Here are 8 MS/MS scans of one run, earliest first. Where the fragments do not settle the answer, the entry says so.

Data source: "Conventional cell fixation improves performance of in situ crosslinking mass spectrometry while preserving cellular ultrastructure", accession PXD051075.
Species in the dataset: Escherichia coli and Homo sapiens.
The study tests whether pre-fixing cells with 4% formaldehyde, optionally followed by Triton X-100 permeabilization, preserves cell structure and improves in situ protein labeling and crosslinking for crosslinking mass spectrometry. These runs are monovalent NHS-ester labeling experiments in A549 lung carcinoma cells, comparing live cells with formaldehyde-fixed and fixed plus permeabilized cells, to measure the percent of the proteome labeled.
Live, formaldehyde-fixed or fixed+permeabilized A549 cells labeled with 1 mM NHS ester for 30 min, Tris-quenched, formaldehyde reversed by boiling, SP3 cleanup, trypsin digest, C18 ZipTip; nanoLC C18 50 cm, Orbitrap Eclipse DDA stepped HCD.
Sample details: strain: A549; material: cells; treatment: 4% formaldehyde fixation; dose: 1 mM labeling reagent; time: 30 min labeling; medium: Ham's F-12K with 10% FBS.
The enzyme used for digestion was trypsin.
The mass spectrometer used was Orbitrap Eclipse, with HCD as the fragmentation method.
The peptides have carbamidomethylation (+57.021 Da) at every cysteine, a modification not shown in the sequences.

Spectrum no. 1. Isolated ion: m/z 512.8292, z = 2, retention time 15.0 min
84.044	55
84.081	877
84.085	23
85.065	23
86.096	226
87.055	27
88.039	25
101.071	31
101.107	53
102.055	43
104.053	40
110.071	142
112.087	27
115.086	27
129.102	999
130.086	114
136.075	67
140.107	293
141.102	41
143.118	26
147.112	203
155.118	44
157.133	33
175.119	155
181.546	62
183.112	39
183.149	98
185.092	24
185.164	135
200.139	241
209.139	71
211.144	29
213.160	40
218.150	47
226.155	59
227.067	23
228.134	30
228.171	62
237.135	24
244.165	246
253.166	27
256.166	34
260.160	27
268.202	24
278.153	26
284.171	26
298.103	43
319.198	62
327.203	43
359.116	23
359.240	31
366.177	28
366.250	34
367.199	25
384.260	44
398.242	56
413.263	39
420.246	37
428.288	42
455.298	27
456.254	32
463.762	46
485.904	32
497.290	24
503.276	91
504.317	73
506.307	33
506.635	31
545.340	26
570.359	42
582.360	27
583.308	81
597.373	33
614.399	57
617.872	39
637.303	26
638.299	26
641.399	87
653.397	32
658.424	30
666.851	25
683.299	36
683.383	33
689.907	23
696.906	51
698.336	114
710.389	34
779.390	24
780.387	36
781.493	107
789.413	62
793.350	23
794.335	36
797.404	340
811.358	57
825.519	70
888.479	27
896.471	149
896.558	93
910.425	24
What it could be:
1) KAK[+56.0262]AAAK[+56.0262]PK [high]
Precursor mass error: -0.2 ppm | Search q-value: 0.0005
Interpreted peaks:
84.081,imm. K-NH3
101.107,a1+
129.102,y1-H2O+
130.086,y1-NH3+
147.112,y1+
183.112,b2-NH3+
200.139,b2+
226.155,y2-H2O+
244.165,y2+
327.203,internal AK[+56.0262]A
366.250,b3-H2O+
384.260,b3+
398.242,internal AK[+56.0262]AA
413.263,y7++
428.288,y3+
455.298,b4+
504.317,p-NH3++
570.359,y5+
597.373,b6+
641.399,y6+
781.493,b7+
825.519,y7+
896.558,y8+

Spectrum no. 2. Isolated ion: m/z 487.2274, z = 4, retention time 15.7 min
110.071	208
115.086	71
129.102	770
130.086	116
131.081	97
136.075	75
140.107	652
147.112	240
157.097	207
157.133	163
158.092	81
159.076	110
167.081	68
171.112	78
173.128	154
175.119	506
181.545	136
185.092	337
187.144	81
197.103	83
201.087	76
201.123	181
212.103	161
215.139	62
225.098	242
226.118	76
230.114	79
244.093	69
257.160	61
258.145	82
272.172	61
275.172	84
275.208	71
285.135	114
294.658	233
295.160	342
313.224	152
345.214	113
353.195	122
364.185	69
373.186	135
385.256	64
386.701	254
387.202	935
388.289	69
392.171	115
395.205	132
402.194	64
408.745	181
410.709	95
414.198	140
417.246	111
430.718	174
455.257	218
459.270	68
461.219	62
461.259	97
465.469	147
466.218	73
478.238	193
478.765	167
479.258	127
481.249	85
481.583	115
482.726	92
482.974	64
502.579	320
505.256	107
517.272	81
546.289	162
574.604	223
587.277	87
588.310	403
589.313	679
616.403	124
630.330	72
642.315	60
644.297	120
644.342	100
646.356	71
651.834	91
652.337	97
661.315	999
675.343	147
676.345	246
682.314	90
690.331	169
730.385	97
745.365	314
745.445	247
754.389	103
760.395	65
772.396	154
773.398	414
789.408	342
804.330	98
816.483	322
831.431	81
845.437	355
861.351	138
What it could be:
1) SHTDERPHK[+56.0262]CHLCGR [very low]
Interpreted peaks:
110.071,imm. H
158.092,y1-NH3+
175.119,y1+
197.103,a2+
225.098,b2+
392.171,y3+
465.469,y14++++
482.726,p-H2O++++
482.974,p-NH3++++
502.579,y11+++
505.256,y4+
574.604,y13+++
642.315,y5+

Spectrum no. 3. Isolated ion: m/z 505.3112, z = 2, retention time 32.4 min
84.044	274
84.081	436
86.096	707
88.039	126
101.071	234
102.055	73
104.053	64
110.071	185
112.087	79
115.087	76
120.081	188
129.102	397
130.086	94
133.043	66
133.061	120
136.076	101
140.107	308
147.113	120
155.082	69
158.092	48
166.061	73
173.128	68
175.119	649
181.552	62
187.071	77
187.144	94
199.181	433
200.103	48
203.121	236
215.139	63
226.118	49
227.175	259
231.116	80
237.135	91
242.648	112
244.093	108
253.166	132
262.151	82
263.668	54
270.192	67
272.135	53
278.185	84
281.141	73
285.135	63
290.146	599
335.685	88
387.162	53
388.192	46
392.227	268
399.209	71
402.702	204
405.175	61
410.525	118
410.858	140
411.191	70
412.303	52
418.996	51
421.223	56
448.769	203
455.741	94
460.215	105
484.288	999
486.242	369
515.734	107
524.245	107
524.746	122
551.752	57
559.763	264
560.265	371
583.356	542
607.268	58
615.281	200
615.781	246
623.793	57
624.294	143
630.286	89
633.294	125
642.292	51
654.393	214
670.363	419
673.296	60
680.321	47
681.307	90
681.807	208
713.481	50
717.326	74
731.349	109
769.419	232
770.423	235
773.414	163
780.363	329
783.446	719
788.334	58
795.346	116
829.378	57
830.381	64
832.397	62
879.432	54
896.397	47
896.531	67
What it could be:
1) LLLK[+56.0262]SHSR [high]
Precursor mass error: -0.2 ppm | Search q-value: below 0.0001
Interpreted peaks:
86.096,imm. L/I
110.071,imm. H
112.087,imm. R-NH3
158.092,y1-NH3+
175.119,y1+
199.181,a2+
227.175,b2+
262.151,y2+
335.685,y5++
392.227,y6++
399.209,y3+
448.769,y7++
486.242,y4+
670.363,y5+
783.446,y6+
896.531,y7+

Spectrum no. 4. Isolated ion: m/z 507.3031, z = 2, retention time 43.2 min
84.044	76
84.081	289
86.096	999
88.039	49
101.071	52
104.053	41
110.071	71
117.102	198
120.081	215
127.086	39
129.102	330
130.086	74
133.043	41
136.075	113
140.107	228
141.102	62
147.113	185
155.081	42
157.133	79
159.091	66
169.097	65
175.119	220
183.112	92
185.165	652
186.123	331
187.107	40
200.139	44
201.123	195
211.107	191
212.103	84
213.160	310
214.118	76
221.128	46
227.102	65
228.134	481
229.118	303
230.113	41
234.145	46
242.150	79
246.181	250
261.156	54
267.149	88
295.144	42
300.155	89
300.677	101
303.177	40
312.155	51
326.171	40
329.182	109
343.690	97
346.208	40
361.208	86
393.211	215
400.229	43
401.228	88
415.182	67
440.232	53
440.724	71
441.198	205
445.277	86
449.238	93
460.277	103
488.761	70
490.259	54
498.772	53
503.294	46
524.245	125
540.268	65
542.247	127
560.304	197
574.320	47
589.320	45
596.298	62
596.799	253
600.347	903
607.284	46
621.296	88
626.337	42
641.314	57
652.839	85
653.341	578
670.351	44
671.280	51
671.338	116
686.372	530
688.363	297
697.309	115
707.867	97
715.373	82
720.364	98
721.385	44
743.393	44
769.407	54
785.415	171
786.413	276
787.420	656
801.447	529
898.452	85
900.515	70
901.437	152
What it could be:
1) LVIQDK[+56.0262]NK [high]
Precursor mass error: -0.0 ppm | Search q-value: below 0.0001
Interpreted peaks:
84.044,imm. Q-NH3
84.081,imm. K-NH3
86.096,imm. L/I
88.039,imm. D
101.071,imm. Q
129.102,y1-H2O+
130.086,y1-NH3+
147.113,y1+
185.165,a2+
213.160,b2+
261.156,y2+
401.228,y6++
445.277,y3+
560.304,y4+
670.351,y5-H2O+
671.338,y5-NH3+
688.363,y5+
801.447,y6+
900.515,y7+

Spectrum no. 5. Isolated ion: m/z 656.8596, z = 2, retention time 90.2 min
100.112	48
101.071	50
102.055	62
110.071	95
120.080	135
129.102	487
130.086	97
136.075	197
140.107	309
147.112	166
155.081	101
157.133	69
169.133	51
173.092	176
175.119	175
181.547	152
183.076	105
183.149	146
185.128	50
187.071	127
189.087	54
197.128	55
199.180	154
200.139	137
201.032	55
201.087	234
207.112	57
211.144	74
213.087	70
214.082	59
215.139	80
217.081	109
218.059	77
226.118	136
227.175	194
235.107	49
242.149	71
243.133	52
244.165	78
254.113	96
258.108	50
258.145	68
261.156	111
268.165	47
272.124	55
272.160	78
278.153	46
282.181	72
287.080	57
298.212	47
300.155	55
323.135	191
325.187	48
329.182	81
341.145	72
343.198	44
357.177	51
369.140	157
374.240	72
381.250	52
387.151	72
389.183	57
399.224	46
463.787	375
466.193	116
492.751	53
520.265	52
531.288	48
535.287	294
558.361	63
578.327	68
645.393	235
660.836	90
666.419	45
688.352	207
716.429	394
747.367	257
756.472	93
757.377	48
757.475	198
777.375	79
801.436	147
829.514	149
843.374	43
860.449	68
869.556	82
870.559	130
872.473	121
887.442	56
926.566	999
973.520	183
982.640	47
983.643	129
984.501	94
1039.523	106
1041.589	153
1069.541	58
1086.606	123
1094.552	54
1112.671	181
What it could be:
1) EAADPLASK[+56.0262]LNK [high]
Precursor mass error: +0.9 ppm | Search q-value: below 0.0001
Interpreted peaks:
102.055,a1+
129.102,y1-H2O+
130.086,y1-NH3+
147.112,y1+
173.092,a2+
183.076,b2-H2O+
201.087,b2+
254.113,b3-H2O+
258.108,internal AAD
261.156,y2+
272.124,b3+
272.160,internal LAS
282.181,internal PLA
325.187,internal ASK[+56.0262]-H2O
343.198,internal ASK[+56.0262]
369.140,b4-H2O+
374.240,y3+
387.151,b4+
463.787,y8++
466.193,b5-H2O+
558.361,y4+
645.393,y5+
666.419,internal PLASK[+56.0262]L
716.429,y6+
829.514,y7+
926.566,y8+
1041.589,y9+

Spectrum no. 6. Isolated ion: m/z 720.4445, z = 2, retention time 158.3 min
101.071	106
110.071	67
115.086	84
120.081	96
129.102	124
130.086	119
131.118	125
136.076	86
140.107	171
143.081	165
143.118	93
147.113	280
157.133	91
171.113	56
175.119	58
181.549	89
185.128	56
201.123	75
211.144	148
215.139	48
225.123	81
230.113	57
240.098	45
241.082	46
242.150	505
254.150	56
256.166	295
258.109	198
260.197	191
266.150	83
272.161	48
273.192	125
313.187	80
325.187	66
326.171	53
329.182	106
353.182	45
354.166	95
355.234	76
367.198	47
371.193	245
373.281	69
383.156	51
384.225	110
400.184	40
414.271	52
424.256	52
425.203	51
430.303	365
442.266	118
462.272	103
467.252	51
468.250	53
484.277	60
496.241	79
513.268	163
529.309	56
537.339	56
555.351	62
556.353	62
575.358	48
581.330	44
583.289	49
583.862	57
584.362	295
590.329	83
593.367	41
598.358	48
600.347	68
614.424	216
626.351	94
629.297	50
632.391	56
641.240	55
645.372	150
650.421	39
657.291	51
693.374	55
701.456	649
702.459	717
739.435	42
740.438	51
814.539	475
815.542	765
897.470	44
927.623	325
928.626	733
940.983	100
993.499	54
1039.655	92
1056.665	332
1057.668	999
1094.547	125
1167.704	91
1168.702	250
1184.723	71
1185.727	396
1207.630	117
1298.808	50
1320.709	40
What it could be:
1) AALQELLSK[+56.0262]GLIK [high]
Precursor mass error: -1.0 ppm | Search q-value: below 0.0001
Interpreted peaks:
101.071,imm. Q
115.086,a2+
129.102,y1-H2O+
130.086,y1-NH3+
143.081,b2+
147.113,y1+
256.166,b3+
260.197,y2+
313.187,internal ALQ
329.182,internal SK[+56.0262]G
353.182,internal LQE-H2O
355.234,internal K[+56.0262]GL
367.198,b4-NH3+
371.193,internal LQE
373.281,y3+
384.225,b4+
430.303,y4+
442.266,internal LSK[+56.0262]G
484.277,internal LQEL
496.241,b5-NH3+
513.268,b5+
583.862,y10-H2O++
598.358,a6+
614.424,y5+
626.351,b6+
701.456,y6+
739.435,b7+
814.539,y7+
927.623,y8+
1056.665,y9+
1167.704,y10-NH3+
1184.723,y10+

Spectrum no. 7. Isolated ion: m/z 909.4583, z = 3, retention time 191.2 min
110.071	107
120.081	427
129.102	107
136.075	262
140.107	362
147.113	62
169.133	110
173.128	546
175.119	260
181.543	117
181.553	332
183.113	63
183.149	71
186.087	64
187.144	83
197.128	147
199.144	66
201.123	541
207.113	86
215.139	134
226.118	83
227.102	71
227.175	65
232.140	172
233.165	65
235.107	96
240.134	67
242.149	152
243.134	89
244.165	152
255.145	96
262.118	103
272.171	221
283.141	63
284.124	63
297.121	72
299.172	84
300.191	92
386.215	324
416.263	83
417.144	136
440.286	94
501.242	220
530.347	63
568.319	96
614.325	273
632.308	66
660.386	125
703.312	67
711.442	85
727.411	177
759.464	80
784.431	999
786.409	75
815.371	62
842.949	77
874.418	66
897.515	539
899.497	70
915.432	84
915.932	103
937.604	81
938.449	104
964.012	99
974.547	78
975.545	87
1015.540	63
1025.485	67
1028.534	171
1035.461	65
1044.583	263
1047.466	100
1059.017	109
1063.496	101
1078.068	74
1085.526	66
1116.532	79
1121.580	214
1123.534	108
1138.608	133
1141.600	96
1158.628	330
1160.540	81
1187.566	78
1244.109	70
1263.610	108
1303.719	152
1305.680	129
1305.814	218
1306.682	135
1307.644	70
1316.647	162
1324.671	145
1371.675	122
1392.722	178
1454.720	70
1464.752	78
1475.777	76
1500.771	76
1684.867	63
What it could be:
1) TVVN[+0.9840]GKECINFASFNFLGLLDNPR [moderate]
2) TVVNGKECIN[+0.9840]FASFNFLGLLDNPR [very low]
Interpreted peaks, taking the likeliest candidate:
120.081,imm. F
173.128,a2+
175.119,y1+
183.113,b2-H2O+
199.144,internal VV
201.123,b2+
207.113,internal SF-CO
227.175,internal LL
235.107,internal SF
255.145,y2-NH3+
262.118,internal NF
272.171,y2+
300.191,b3+
386.215,y3+
501.242,y4+
614.325,y5+
632.308,b11++
727.411,y6+
784.431,y7+
897.515,y8+
915.432,b16++
915.932,b16++ isotope
1044.583,y9+
1116.532,b10+
1141.600,y10-NH3+
1158.628,y10+
1263.610,b11+
1392.722,y12+

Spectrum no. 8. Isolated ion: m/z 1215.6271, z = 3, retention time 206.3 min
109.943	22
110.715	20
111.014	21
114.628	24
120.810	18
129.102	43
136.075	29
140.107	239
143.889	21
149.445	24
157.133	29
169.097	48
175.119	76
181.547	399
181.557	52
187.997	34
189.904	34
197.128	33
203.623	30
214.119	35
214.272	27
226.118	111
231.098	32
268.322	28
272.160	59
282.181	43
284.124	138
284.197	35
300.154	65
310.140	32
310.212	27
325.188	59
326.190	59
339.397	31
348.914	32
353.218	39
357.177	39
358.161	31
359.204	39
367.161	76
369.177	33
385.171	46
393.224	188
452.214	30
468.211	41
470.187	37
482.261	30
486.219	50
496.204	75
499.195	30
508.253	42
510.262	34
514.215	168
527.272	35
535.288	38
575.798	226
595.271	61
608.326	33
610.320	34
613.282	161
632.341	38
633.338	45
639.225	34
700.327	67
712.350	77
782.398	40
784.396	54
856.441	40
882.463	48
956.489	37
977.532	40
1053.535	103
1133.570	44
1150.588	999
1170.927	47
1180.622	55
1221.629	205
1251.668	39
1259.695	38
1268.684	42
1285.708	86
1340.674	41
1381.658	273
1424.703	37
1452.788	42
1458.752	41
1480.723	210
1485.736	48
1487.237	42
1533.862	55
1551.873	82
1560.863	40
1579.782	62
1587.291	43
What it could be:
1) QSLGELIGTLNAAK[+56.0262]VPADTEVVCAPPTAYIDFAR via the M+1 peak [low]
Interpreted peaks:
136.075,imm. Y
169.097,internal PA
175.119,y1+
197.128,internal VP
231.098,internal TE
272.160,internal IGT
284.124,internal PAD
284.197,internal K[+56.0262]V
300.154,internal LGE
369.177,b4-NH3+
385.171,internal PADT
393.224,y3+
508.253,y4+
514.215,internal PADTE
527.272,y9++
575.798,y10++
610.320,b6-H2O+
613.282,internal PADTEV
784.396,y6+
882.463,b9-NH3+
956.489,y8+
1053.535,y9+
1133.570,y10-NH3+
1150.588,y10+
1180.622,b12-NH3+
1221.629,y11+
1251.668,b13-NH3+
1268.684,b13+
1381.658,y12+
1480.723,y13+
1533.862,b15-H2O+
1551.873,b15+
1579.782,y14+